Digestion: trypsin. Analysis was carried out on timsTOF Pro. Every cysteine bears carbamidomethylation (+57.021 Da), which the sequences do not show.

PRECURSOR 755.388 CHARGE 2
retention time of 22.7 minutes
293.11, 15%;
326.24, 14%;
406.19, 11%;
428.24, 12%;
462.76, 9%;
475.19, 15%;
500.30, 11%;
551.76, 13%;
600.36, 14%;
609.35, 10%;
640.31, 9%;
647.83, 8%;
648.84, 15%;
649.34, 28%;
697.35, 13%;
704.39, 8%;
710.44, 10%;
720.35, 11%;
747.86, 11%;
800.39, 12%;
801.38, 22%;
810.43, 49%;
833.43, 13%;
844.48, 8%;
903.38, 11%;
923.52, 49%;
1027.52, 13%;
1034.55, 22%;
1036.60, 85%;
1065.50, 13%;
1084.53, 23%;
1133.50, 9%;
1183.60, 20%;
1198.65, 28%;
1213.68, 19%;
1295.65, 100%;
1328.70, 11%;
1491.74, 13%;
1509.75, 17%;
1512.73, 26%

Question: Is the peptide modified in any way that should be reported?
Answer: None.

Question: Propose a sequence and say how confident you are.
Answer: KPTTPGDILLYEY 99%

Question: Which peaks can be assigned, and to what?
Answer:
- 293.11: y2-H2O+
- 406.19: internal-LYE
- 697.35: b7+
- 810.43: b8+
- 923.52: b9+
- 1036.60: b10+
- 1328.70: b12+